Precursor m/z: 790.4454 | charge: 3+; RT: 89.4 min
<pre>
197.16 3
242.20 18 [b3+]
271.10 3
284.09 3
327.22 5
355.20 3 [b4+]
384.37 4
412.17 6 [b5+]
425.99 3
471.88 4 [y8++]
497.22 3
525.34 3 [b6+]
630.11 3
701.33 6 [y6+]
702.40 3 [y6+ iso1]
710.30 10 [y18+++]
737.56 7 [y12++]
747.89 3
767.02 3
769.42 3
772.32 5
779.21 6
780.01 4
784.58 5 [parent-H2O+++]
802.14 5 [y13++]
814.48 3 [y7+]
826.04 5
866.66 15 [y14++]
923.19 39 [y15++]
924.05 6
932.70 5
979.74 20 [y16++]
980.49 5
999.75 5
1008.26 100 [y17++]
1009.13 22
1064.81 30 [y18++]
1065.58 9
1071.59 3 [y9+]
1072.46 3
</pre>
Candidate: AGLLGLLEEMRDEKLAQLITR - tentative; else AGLLGLLEEMRDEKLAQIITR - tentative
These differ only by I and L, which have the same mass.

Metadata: Sample organism: Homo sapiens. The protease used was trypsin. Mass spectrometer Orbitrap Fusion Lumos, fragmentation HCD. Expect fragment mass errors of up to 0.5 m/z.